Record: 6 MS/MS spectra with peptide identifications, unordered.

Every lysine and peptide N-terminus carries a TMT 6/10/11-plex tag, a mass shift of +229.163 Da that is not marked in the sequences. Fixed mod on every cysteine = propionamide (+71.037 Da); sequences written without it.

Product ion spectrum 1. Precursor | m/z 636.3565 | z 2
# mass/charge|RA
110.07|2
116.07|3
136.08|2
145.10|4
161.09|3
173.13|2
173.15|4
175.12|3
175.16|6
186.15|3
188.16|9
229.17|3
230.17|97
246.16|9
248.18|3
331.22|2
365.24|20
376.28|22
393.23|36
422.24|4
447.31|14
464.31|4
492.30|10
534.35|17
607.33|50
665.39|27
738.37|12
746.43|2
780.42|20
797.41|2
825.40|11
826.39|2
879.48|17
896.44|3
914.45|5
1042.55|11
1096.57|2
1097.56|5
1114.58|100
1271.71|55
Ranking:
1) YVDMSAK | secure, 99%
Molecular formula: C51[13C]8H96N10[15N]2O16S
Intensity explained: 69%
Interpreted peaks:
376.28 → y(1)
447.31 → y(2)
534.35 → y(3)
665.39 → y(4)
780.42 → y(5)
879.48 → y(6)
393.23 → b(1)
492.30 → b(2)
607.33 → b(3)
738.37 → b(4)
825.40 → b(5)
896.44 → b(6)
365.24 → a(1)
464.31 → a(2)
797.41 → a(5)
1271.71 → prec
136.08 → immonium Y
230.17 → whole tag

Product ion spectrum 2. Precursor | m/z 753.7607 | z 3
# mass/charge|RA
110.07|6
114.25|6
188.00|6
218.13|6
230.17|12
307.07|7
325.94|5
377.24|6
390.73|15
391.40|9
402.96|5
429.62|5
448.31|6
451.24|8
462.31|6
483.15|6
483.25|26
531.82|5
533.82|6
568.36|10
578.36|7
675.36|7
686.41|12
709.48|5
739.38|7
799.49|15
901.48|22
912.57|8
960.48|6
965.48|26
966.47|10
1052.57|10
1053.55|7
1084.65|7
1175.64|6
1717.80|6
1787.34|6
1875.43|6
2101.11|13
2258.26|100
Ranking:
1) QQVTILATPLPEESM[Oxidation]K | probable, 90%
Molecular formula: C94[13C]8H173N21[15N]2O31S
Intensity explained: 25%
Interpreted peaks:
739.38 → y(4)
965.48 → y(6)
483.25 → y(6)^2
686.41 → b(4)
799.49 → b(5)
912.57 → b(6)
1084.65 → b(8)
230.17 → whole tag

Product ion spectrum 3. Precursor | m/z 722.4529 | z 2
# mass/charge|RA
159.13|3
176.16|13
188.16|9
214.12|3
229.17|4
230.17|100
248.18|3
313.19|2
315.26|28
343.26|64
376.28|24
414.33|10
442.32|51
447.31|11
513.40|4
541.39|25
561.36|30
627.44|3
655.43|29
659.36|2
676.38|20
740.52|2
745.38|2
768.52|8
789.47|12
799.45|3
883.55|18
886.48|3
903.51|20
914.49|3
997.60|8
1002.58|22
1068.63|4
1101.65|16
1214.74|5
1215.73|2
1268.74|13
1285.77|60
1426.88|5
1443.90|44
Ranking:
1) LVVNIDNAK | secure, 99%
Molecular formula: C59[13C]8H116N14[15N]2O18
Intensity explained: 81%
Interpreted peaks:
376.28 → y(1)
447.31 → y(2)
561.36 → y(3)
676.38 → y(4)
789.47 → y(5)
903.51 → y(6)
1002.58 → y(7)
1101.65 → y(8)
343.26 → b(1)
442.32 → b(2)
541.39 → b(3)
655.43 → b(4)
768.52 → b(5)
883.55 → b(6)
997.60 → b(7)
1068.63 → b(8)
659.36 → y(4)-NH3
315.26 → a(1)
414.33 → a(2)
513.40 → a(3)
627.44 → a(4)
740.52 → a(5)
1443.90 → prec
214.12 → internal-VN
313.19 → internal-VVN
230.17 → whole tag

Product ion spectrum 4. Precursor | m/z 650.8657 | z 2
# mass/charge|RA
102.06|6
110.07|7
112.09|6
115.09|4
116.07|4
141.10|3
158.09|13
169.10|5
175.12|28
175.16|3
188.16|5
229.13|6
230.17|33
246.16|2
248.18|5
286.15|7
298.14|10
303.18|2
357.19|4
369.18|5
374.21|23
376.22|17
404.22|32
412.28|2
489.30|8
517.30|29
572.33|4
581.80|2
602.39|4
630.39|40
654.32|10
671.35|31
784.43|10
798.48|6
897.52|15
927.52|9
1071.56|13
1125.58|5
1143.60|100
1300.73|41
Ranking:
1) CLLPAEAGAR | secure, 99%
Molecular formula: C53[13C]4H98N15[15N]O16S
Intensity explained: 73%
Interpreted peaks:
175.12 → y(1)
246.16 → y(2)
303.18 → y(3)
374.21 → y(4)
671.35 → y(7)
784.43 → y(8)
897.52 → y(9)
404.22 → b(1)
517.30 → b(2)
630.39 → b(3)
798.48 → b(5)
927.52 → b(6)
158.09 → y(1)-NH3
229.13 → y(2)-NH3
286.15 → y(3)-NH3
357.19 → y(4)-NH3
654.32 → y(7)-NH3
376.22 → a(1)
489.30 → a(2)
602.39 → a(3)
1300.73 → prec
141.10 → internal-PA-CO
169.10 → internal-PA
298.14 → internal-PAE
369.18 → internal-PAEA
102.06 → immonium E
112.09 → immonium R-NH3
230.17 → whole tag

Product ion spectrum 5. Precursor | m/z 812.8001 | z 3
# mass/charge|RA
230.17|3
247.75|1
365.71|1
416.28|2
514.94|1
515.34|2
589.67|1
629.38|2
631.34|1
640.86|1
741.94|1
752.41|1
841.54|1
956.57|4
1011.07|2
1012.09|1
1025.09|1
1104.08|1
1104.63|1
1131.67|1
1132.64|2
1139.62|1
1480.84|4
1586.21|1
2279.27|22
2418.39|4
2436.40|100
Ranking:
1) SVVNLVDSIYKEQLNTR | probable, 90%
Molecular formula: C102[13C]8H184N26[15N]2O33
Intensity explained: 74%
Interpreted peaks:
631.34 → y(5)
640.86 → y(8)^2
1480.84 → y(10)
1011.07 → y(15)^2
416.28 → b(2)
515.34 → b(3)
629.38 → b(4)
841.54 → b(6)
956.57 → b(7)
2436.40 → prec
230.17 → whole tag

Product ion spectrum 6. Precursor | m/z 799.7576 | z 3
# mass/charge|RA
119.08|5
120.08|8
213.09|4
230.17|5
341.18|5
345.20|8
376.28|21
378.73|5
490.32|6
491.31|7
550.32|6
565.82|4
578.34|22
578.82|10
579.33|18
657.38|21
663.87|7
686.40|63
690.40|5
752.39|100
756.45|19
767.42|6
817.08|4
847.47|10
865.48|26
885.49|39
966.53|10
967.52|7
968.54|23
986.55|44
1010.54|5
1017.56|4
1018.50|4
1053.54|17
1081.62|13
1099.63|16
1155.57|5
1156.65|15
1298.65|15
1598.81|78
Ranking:
1) NLEAVETLGSTSTICSDK | secure, 99%
Molecular formula: C95[13C]8H175N23[15N]2O37S
Intensity explained: 61%
Interpreted peaks:
376.28 → y(1)
491.31 → y(2)
578.34 → y(3)
752.39 → y(4)
865.48 → y(5)
966.53 → y(6)
1053.54 → y(7)
1298.65 → y(10)
657.38 → b(4)
756.45 → b(5)
885.49 → b(6)
986.55 → b(7)
1099.63 → b(8)
1156.65 → b(9)
847.47 → y(5)-H2O
968.54 → b(7)-H2O
1081.62 → b(8)-H2O
230.17 → whole tag

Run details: Sample species: Mus musculus. Proteolytic enzyme: trypsin. Instrument: LTQ Orbitrap Velos. Processing: isotope clusters collapsed and converted to charge 1; other peaks left as measured.